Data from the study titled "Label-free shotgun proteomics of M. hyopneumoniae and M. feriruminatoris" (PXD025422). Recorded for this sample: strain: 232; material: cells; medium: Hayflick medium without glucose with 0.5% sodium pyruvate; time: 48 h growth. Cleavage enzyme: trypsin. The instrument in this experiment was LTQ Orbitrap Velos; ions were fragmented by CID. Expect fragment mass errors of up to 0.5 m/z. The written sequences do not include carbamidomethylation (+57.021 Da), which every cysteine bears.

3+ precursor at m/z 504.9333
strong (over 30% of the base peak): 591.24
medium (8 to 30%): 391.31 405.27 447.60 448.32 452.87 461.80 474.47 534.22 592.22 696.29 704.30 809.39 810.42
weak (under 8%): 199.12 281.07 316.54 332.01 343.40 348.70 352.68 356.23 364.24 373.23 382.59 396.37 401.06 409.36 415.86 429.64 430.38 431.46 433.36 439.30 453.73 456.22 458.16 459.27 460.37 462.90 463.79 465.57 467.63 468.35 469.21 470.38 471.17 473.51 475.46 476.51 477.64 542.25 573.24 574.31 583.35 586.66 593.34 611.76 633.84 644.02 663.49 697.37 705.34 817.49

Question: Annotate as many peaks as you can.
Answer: 534.22 is y5+, 591.24 is y6+, 704.30 is y7+, 352.68 is y7++, 817.49 is y8+, 409.36 is y8++, 364.24 is b3+, 696.29 is b6+, 809.39 is b7+, 405.27 is b7++, 461.80 is b8++, 573.24 is y6-H2O+, 452.87 is b8-H2O++, 592.22 is y6+ isotope, 697.37 is b6+ isotope, 705.34 is y7+ isotope, 810.42 is b7+ isotope

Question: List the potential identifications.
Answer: IIHQGM[Oxidation]LLGSDGQK
Certainty: 99%
Other candidates: none found